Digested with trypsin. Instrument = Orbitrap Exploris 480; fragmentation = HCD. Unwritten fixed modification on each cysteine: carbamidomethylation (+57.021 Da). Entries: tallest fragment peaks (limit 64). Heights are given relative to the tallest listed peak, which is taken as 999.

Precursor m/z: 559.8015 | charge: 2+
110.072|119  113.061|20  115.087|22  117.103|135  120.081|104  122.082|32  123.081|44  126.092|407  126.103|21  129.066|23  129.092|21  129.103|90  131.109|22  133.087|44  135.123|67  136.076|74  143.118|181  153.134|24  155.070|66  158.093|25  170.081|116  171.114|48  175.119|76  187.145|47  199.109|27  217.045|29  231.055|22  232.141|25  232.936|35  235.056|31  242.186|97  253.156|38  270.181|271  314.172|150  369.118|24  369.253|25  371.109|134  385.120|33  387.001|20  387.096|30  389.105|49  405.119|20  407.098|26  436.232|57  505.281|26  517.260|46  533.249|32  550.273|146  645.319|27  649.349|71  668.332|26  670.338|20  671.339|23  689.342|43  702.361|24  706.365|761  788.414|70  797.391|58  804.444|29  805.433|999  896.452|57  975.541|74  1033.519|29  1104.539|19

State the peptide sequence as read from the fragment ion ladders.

A precursor at m/z 559.8015 with charge 2+ means a neutral mass of 1117.588 Da.

Reading from the C-terminal end, the y series starts at water plus a proton (19.018):
y1 175.119: +156.101 = R
y2 232.141: +57.022 = G
y4 436.232: +204.091 = a gap, perhaps F + G
y5 550.273: +114.041 = N
y6 649.349: +99.076 = V
y7 706.365: +57.016 = G
y8 805.433: +99.068 = V
What remains between the final y ion and the whole peptide (MH+)? 313.16 = a stretch that the mass alone does not identify

The steps fix [313.16]VGVN[204.091]GR, where a mass stands for residues that they leave open.

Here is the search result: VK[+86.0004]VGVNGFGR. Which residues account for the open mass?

- VK[+86.0004]: calculated 313.164, observed 313.16
- GF: calculated 204.090, observed 204.091
Its calculated mass is 1117.588 Da, and the precursor gives 1117.588.

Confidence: 99%
Assigned peaks: 120.08 -> imm(F) | 158.09 -> y1-NH3 | 175.12 -> y1 | 232.14 -> y2 | 314.17 -> b2 | 436.23 -> y4 | 533.25 -> y5-NH3 | 550.27 -> y5 | 649.35 -> y6 | 689.34 -> y7-NH3 | 706.37 -> y7 | 788.41 -> y8-NH3 | 805.43 -> y8